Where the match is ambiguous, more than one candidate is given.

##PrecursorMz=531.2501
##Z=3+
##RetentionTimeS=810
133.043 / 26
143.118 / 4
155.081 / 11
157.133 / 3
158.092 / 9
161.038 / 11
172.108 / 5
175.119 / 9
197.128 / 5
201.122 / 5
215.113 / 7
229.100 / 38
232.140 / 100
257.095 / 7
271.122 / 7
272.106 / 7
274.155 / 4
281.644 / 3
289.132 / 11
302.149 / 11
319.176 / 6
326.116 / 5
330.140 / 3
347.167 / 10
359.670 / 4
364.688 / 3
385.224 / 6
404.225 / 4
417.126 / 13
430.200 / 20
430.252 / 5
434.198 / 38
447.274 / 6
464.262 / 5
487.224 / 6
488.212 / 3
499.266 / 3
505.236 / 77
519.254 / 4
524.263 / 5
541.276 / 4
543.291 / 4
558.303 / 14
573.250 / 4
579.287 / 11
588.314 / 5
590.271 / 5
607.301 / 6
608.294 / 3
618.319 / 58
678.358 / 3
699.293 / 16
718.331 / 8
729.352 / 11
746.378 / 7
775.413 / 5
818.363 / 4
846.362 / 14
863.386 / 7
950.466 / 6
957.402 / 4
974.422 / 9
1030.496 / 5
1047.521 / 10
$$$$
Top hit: no reliable match

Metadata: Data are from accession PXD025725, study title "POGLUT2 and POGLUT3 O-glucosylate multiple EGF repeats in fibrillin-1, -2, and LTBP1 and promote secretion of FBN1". The biological source of the sample is Homo sapiens. Recorded for this sample: strain: HEK293T; material: recombinant protein purified from conditioned medium; genotype: wild type; protein: FBN1 N-terminal fragment. Proteins were proteolysed with trypsin. Setup: Q Exactive, HCD.